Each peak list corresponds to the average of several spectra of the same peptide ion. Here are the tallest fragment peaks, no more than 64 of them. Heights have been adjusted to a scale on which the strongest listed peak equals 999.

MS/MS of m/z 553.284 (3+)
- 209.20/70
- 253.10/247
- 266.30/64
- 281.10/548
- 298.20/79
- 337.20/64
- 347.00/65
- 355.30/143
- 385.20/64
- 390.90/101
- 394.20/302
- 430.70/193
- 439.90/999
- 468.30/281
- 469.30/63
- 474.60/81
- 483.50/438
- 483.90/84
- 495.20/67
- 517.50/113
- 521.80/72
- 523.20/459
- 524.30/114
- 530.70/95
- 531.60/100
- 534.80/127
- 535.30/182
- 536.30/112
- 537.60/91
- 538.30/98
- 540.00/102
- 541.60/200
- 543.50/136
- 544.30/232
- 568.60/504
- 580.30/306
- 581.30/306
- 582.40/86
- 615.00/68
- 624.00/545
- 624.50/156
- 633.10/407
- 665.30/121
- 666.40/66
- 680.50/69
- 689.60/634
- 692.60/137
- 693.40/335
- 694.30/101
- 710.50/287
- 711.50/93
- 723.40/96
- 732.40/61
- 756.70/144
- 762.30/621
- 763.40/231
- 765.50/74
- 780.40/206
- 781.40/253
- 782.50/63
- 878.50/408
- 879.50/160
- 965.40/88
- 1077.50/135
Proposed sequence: C[Pyro-carbamidomethyl]HLEGLSPAELIAHK
Certainty: confident
Competing matches: none close
Modifications: cyclised carbamidomethylation on C1
Matched intensity: 66%
Residues whose order the peaks leave open: C1-H2, A13-H14
Matched peaks: 355.30 -> y3, 468.30 -> y4, 581.30 -> y5, 710.50 -> y6, 781.40 -> y7, 878.50 -> y8, 439.90 -> y8²⁺, 483.50 -> y9²⁺, 540.00 -> y10²⁺, 568.60 -> y11²⁺, 633.10 -> y12²⁺, 689.60 -> y13²⁺, 281.10 -> b2, 394.20 -> b3, 523.20 -> b4, 580.30 -> b5, 693.40 -> b6, 780.40 -> b7, 390.90 -> b7²⁺, 1077.50 -> b10, 756.70 -> b14²⁺, 266.30 -> y2-H2O, 337.20 -> y3-H2O, 680.50 -> y13-H2O²⁺, 253.10 -> a2, 495.20 -> a4, 665.30 -> a6, 469.30 -> y4 M+1, 524.30 -> b4 M+1, 582.40 -> y5 M+1, 694.30 -> b6 M+1, 711.50 -> y6 M+1, 782.50 -> y7 M+1, 879.50 -> y8 M+1

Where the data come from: organism=Schizosaccharomyces pombe. MS/MS fragmentation: CID. Fragments were measured at unit resolution, so match them within 0.5 m/z.